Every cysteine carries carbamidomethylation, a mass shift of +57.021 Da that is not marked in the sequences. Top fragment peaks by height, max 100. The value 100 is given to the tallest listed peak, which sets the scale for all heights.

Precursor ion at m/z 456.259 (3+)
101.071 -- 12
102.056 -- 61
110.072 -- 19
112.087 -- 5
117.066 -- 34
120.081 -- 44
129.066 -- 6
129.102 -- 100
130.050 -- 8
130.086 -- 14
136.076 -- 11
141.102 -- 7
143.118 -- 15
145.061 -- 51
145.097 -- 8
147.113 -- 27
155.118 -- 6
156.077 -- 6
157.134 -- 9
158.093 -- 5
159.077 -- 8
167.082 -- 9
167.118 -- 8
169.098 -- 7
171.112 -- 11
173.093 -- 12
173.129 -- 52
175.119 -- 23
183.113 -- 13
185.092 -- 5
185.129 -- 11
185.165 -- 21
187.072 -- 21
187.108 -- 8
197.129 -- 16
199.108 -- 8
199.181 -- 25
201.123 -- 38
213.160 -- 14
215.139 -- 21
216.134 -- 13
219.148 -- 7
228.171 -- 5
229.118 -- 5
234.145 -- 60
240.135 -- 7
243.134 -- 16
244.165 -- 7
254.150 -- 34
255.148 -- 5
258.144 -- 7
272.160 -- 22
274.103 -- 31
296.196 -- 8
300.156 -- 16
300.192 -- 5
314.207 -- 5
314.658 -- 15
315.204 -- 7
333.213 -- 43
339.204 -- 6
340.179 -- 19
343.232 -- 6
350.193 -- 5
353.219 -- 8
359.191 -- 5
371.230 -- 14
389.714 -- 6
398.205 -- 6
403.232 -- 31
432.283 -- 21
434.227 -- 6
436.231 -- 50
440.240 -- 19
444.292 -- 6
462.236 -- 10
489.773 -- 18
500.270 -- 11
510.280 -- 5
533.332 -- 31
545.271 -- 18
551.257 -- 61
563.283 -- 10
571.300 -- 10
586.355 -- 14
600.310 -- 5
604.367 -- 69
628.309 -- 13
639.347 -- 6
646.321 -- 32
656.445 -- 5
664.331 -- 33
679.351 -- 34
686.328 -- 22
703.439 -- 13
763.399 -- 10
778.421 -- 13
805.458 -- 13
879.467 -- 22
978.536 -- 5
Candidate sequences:
1) KEGFTTVATVVSK (prob. 0.99)
Intensity explained: 40% | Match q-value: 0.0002 | Species: Myxococcus xanthus | Precursor neutral mass: 1365.755 Da | Order not fixed by the main ion series: K1-E2, G3-F4
Peak labels: y1 at 147.11 | y2 at 234.15 | y3 at 333.21 | y4 at 432.28 | y5 at 533.33 | y6 at 604.37 | y7 at 703.44 | b2 at 258.14 | b4 at 462.24 | b5 at 563.28 | b6 at 664.33 | b7 at 763.40 | y1-H2O at 129.10 | y1-NH3 at 130.09 | y2-H2O at 216.13 | y3-H2O at 315.20 | y6-H2O at 586.36 | b2-H2O at 240.14 | b5-H2O at 545.27 | b6-H2O at 646.32 | int(TVA-H2O) at 254.15 | int(TVA) at 272.16 | int(TVV) at 300.19 | int(VATV) at 371.23 | E immonium at 102.06 | F immonium at 120.08
Probable co-eluting peptide: SGELVTVKDGFGR (3+, m/z 455.58): b2 at 145.06 | y1 at 175.12 | b3 at 274.10 | y4 at 436.23 | y5 at 551.26 | y6 at 679.35 | y7 at 778.42 | y8 at 879.47 | y9 at 978.54

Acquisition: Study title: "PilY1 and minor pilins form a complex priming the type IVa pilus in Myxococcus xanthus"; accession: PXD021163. The biological material was derived from Myxococcus xanthus DK 1622. The sample: strain: DK1622 derivative. Protease: trypsin. Acquired on Q Exactive.